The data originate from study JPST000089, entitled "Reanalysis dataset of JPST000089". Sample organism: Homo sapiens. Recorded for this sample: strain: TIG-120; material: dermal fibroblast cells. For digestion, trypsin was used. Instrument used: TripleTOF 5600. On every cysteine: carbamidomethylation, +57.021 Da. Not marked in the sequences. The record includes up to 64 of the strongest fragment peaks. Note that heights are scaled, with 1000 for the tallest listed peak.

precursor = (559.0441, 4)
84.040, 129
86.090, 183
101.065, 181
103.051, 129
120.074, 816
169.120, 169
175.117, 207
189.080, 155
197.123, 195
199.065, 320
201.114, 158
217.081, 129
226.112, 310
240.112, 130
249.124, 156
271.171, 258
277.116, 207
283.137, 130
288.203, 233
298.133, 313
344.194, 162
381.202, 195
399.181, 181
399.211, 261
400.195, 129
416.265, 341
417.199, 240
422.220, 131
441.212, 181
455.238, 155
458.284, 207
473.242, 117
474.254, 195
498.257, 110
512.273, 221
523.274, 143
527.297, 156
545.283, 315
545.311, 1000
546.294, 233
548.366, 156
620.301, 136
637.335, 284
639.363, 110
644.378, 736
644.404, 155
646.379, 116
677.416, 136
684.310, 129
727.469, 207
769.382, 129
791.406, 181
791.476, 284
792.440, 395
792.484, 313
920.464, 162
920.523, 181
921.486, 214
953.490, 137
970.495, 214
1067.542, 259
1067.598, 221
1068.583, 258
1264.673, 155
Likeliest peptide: DTVTISGPQAPVFEFVEQLR (prob. 90%)
Modified residues: none
Theoretical neutral mass: 2232.1426 Da
Backbone bonds with an ion: 9 of 19
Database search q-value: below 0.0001
Source protein: Fatty acid synthase (FASN, P49327)
Taxon: Homo sapiens
Precursor neutral mass: 2232.147 Da
Residues the ladder does not order: D1-T2, V3-T4, I5-A10, V12-F15
Identified fragments: 175.117 y1+, 217.081 b2+, 288.203 y2+, 399.181 b4-H2O+, 416.265 y3+, 417.199 b4+, 473.242 int. PVFE, 512.273 b5-H2O+, 527.297 y4-H2O+, 545.311 y4+, 644.378 y5+, 970.495 b10+, 1067.542 b11+